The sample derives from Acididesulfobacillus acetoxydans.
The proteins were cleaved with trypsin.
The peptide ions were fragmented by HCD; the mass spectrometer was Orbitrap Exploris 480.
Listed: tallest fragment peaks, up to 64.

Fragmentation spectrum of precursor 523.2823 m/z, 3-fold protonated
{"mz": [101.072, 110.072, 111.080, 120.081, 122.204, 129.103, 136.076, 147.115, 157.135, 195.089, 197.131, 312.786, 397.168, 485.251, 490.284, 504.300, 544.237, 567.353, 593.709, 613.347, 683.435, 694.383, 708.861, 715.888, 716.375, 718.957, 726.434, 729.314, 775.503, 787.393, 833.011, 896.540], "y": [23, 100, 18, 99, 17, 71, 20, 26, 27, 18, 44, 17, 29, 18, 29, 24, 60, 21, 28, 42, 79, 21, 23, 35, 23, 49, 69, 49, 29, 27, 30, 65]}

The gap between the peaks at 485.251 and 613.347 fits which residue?
The spacing comes out at 128.096. That corresponds to lysine (K), residue mass 128.095.

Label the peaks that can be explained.
y3 +RYF at 485.251; y4 +K at 613.347; y5 +L at 726.434; y7 +GL at 896.540; y12++ at 715.888; b2 +HG at 195.089; b4 +MA at 397.168; b5 +F at 544.237; b7 +QG at 729.314; immonium Q at 101.072; immonium H at 110.072; immonium F at 120.081; immonium Y at 136.076

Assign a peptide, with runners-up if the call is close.
1. HGMAFQGLLKRYF | 0.99

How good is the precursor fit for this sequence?
Calculated m/z 523.2783 implies an error of +7.7 ppm.

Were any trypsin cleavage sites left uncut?
2 found, after K10 and R11.

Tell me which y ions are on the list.
y3, y4, y5, y7 and y12.